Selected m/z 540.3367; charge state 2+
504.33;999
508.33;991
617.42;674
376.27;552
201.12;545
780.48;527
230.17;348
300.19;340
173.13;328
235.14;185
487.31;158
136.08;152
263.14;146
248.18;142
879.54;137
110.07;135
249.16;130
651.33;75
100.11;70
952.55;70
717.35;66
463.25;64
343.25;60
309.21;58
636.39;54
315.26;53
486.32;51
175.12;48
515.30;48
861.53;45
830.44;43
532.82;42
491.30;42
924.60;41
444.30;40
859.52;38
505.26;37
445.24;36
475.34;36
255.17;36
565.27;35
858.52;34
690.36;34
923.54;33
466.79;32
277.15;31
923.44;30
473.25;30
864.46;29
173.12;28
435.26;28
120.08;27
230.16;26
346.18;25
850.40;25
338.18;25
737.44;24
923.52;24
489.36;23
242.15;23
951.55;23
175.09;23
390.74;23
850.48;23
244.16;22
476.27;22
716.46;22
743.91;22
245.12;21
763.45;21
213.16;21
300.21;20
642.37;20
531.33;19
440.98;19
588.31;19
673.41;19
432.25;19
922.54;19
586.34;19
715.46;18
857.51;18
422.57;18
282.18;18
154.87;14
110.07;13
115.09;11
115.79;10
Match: SIVYIQK[+229.1629]
Confidence in the match: high
Chemical formula: C48[13C]4H87N10[15N]O13; Theoretical neutral mass: 1078.6589 Da; Share of listed intensity explained: 64%; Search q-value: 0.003; Protein match: BD-FAE-like domain-containing protein (AFMID, A0ABI7ZWC9); Position in protein: 143-149; Organism: Felis catus; Observed mass: 1078.659 Da
Fragment annotation: 376.27 -> y1; 504.33 -> y2; 617.42 -> y3; 780.48 -> y4; 390.74 -> y4^2; 879.54 -> y5; 201.12 -> b2; 300.19 -> b3; 463.25 -> b4; 486.32 -> y2-H2O; 487.31 -> y2-NH3; 763.45 -> y4-NH3; 282.18 -> b3-H2O; 445.24 -> b4-H2O; 173.13 -> a2; 435.26 -> a4; 531.33 -> precursor-H2O^2; 213.16 -> internal IV; 235.14 -> internal VY-CO; 242.15 -> internal IQ; 249.16 -> internal YI-CO; 263.14 -> internal VY; 277.15 -> internal YI; 136.08 -> imm Y; 230.17 -> intact tag

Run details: In terms of species, the sample is from Felis catus. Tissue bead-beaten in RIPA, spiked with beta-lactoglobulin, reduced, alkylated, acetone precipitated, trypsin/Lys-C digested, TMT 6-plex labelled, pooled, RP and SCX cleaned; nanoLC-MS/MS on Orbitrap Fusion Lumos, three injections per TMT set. The sample: material: kidney cortex. Digestion enzyme: trypsin. Mass spectrometer: Orbitrap Fusion Lumos.